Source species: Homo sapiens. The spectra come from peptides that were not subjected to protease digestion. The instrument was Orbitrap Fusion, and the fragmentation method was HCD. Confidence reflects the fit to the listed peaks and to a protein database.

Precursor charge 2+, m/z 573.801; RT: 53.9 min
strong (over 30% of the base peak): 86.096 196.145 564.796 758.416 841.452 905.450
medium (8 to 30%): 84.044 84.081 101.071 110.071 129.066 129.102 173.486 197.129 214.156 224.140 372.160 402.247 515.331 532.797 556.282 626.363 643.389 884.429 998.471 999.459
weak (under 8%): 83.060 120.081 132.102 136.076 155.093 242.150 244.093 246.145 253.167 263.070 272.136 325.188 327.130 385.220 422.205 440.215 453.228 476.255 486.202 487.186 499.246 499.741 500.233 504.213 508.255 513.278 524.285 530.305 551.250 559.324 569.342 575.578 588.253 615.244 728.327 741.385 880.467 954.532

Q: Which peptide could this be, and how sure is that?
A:
#1 QIM[Oxidation]DQLRNL (prob. 0.99)

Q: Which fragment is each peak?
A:
84.044 Imm-Q-NH3
86.096 Imm-L/I
101.071 a1+
132.102 y1+
214.156 a2+
224.140 b2-H2O+
242.150 b2+
244.093 internal-DQ
246.145 y2+
263.070 internal-M[Oxidation]D
325.188 b3-CH4SO+
372.160 b3-NH3+
385.220 y3-NH3+
402.247 y3+
440.215 b4-CH4SO+
453.228 y7++
486.202 b4-H2O+
487.186 b4-NH3+
499.246 b8-H2O++
499.741 b8-NH3++
504.213 b4+
508.255 b8++
513.278 internal-DQLR
515.331 y4+
564.796 precursor-H2O++
615.244 b5-NH3+
626.363 y5-NH3+
643.389 y5+
728.327 b6-NH3+
741.385 y6-NH3+
758.416 y6+
841.452 y7-CH4SO+
884.429 b7-NH3+
905.450 y7+
954.532 y8-CH4SO+
998.471 b8-NH3+

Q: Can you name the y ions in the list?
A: y1, y2, y3, y4, y5, y6 and y7.

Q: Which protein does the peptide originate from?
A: Mediator of RNA polymerase II transcription subunit 30 (MED30, Q96HR3), residues 158 to 166.

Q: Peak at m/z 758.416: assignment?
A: Identity of m/z 758.416: y6+ - the last 6 residues (DQLRNL), charge 1+.